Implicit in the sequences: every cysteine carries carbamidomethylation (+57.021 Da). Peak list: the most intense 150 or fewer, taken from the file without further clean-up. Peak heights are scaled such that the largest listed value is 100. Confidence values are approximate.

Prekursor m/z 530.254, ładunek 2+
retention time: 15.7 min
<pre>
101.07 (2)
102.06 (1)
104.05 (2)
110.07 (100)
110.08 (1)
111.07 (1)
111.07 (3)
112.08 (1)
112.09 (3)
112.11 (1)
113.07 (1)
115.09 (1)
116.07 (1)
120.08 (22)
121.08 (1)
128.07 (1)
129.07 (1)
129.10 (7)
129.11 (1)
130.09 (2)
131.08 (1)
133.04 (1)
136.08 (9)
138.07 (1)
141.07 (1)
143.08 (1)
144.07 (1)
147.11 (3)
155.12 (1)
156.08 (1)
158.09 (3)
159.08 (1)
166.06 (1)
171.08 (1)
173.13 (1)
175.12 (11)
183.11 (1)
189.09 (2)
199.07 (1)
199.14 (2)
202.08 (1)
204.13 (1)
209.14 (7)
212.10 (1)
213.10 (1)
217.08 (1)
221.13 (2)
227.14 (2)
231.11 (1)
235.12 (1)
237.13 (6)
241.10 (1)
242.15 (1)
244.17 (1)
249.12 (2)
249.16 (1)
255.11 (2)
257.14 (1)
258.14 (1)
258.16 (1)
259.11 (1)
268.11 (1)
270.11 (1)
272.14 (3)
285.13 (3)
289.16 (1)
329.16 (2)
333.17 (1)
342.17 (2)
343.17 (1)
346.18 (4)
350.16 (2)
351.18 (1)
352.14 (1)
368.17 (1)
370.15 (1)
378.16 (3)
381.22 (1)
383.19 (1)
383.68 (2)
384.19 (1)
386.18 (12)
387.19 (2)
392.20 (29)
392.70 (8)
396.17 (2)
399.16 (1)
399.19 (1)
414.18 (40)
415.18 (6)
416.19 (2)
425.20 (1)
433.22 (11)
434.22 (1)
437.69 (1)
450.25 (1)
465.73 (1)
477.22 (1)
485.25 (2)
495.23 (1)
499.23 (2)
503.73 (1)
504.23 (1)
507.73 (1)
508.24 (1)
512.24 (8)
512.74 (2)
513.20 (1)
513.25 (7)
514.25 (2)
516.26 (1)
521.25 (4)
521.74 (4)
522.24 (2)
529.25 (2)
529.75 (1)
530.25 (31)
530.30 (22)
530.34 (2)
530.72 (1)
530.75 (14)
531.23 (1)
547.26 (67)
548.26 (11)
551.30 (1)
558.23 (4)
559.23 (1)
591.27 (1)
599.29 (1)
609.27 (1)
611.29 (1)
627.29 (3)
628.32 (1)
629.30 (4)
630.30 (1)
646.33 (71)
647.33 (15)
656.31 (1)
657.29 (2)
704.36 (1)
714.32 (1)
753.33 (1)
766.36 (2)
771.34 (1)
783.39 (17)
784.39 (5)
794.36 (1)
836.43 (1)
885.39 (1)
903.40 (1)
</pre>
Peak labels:
y1+ +R 175.12
y2+ +N 289.16
y3+ +G 346.18
y4+ +S 433.22
y5+ +N 547.26
y6+ +V 646.33
y7+ +H 783.39
y7++ 392.20
y8++ +F 465.73
b3+ +[+27.9949]-TFH 414.18
b5+ +VN 627.29
b6+ +S 714.32
b7+ +G 771.34
b8+ +N 885.39
y1-NH3+ 158.09
y2-NH3+ 272.14
y3-NH3+ 329.16
y4-NH3+ 416.19
y6-H2O+ 628.32
y6-NH3+ 629.30
y7-NH3+ 766.36
y7-H2O++ 383.19
y7-NH3++ 383.68
b2-H2O+ 259.11
b3-H2O+ 396.17
b4-H2O+ 495.23
b5-H2O+ 609.27
b7-H2O+ 753.33
a1+ 102.06
a2+ 249.12
a3+ 386.18
a5+ 599.29
prec-H2O++ 521.25
prec-NH3++ 521.74
prec++ 530.25
internal NS 202.08
internal HV-CO 209.14
internal HV 237.13
internal FH-CO 257.14
internal FH 285.13
internal HVN 351.18
imm. H 110.07
imm. R-NH3 112.09
imm. F 120.08
imm. R 129.11
imm. H 13C 111.07
imm. F 13C 121.08
y7-NH3++ 13C 384.19
a3+ 13C 387.19
y7++ 13C 392.70
b3+ 13C 415.18
y4+ 13C 434.22
prec-NH3++ 13C 522.24
y5+ 13C 548.26
y6-NH3+ 13C 630.30
y6+ 13C 647.33
y7+ 13C 784.39
Candidate: [+27.9949]-TFHVNSGNR
Conf.: probable
Not ruled out: T[+27.9949]FHVNSGNR (outside chance)
Same sequence; the site is what is uncertain.
Calculated mass: 1058.4894 Da
Bond coverage: 8 of 8
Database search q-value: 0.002
Taxon: Mus musculus

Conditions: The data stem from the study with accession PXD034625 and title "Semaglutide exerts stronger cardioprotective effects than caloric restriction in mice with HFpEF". Source species: Mus musculus. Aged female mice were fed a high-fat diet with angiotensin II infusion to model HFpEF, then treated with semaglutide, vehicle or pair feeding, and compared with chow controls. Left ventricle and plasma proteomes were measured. Sample details: material: blood plasma. Protein cleavage by trypsin. These are HCD spectra.